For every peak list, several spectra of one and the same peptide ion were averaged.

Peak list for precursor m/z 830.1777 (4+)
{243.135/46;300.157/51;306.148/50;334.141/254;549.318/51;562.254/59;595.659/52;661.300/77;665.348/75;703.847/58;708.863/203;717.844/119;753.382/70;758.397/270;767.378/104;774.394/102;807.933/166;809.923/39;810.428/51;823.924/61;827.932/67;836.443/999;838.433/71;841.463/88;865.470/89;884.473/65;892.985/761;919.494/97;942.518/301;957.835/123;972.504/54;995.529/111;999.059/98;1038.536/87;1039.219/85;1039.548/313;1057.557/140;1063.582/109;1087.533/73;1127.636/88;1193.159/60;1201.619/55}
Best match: FGELDYAHMKELVLGVVSHNFRPEFINR
How sure: 99%
Competing matches: none found
Modified residues: none
Molecular formula: C152H229N41O41S
Cleavages seen: 17 of 27
Protein: Chaperone protein ClpB (clpB, P63284)
Species: Escherichia coli
Residues the ladder does not order: Y6-A7, K10-E11, H19-E24, F25-R28
Ions assigned: 549.318 is y4; 665.348 is y10 2+; 708.863 is y11 2+; 758.397 is y12 2+; 807.933 is y13 2+; 836.443 is y14 2+; 892.985 is y15 2+; 595.659 is y15 3+; 942.518 is y16 2+; 999.059 is y17 2+; 1127.636 is y19 2+; 1193.159 is y20 2+; 841.463 is y21 3+; 919.494 is y23 3+; 957.835 is y24 3+; 995.529 is y25 3+; 1038.536 is y26 3+; 1057.557 is y27 3+; 334.141 is b3; 562.254 is b5; 661.300 is b11 2+; 717.844 is b12 2+; 767.378 is b13 2+; 823.924 is b14 2+; 827.932 is y14-NH3 2+; 884.473 is y15-NH3 2+; 306.148 is a3; 243.135 is internal EL; 300.157 is internal GEL

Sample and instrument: Sample species: Escherichia coli. Fragmentation by HCD.